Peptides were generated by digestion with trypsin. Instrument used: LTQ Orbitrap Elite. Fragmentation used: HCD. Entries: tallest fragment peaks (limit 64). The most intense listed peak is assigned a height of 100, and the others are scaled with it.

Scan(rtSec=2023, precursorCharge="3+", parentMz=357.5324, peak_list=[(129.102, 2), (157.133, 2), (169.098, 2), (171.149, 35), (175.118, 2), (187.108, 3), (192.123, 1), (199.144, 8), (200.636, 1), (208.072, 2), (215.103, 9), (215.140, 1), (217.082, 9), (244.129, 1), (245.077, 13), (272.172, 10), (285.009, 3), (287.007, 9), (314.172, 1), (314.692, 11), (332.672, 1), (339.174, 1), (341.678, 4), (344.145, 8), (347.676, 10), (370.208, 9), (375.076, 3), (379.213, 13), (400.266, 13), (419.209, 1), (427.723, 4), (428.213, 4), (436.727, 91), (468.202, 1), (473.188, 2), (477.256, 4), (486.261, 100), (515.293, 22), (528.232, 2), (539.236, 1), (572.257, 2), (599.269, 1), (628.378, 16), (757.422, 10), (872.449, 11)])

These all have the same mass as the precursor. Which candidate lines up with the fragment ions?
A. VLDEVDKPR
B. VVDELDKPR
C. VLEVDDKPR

Answer: B, VVDELDKPR.

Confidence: 99%
Peak assignments: y8²⁺ = 486.261; y7²⁺ = 436.727; a2 = 171.149; y4 = 515.293; y5 = 628.378; internal DE = 245.077; y6²⁺ = 379.213; y3 = 400.266; y7 = 872.449; y5²⁺ = 314.692; y6 = 757.422; y2 = 272.172; internal VD = 215.103; y6-H2O²⁺ = 370.208; internal DE-CO = 217.082; internal VDE = 344.145; b2 = 199.144; y8-H2O²⁺ = 477.256; y7-H2O²⁺ = 427.723; y7-NH3²⁺ = 428.213; internal VD-CO = 187.108; internal DELD = 473.188; y1 = 175.118; y3²⁺ = 200.636; b3 = 314.172; y3-NH3²⁺ = 192.123; internal DK = 244.129